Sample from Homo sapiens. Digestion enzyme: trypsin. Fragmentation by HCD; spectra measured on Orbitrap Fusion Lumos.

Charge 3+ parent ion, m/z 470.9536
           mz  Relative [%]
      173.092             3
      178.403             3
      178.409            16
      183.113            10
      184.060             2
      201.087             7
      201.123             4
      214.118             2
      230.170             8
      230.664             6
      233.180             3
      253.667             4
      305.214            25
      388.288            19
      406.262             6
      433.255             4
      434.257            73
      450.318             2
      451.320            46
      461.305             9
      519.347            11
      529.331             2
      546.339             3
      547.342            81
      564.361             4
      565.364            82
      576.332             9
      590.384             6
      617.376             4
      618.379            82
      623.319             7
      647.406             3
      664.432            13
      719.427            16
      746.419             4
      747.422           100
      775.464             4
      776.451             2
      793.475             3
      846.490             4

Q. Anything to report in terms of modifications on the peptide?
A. Yes, this peptide carries a TMTpro tag on the N-terminus and a TMTpro tag on K7.

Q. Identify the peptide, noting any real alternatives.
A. [TMTpro]-EIAEVNK[TMTpro]
Conf.: 99%

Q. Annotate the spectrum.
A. internal AE-CO = 173.092; internal AE = 201.087; internal VN = 214.118; intact tag = 305.214; a1 = 406.262; b1 = 434.257; y1 = 451.320; a2 = 519.347; b2-H2O = 529.331; b2 = 547.342; y2 = 565.364; a3 = 590.384; b3 = 618.379; y3-NH3 = 647.406; y3 = 664.432; a4 = 719.427; b4 = 747.422; y4-H2O = 775.464; y4-NH3 = 776.451; y4 = 793.475; b5 = 846.490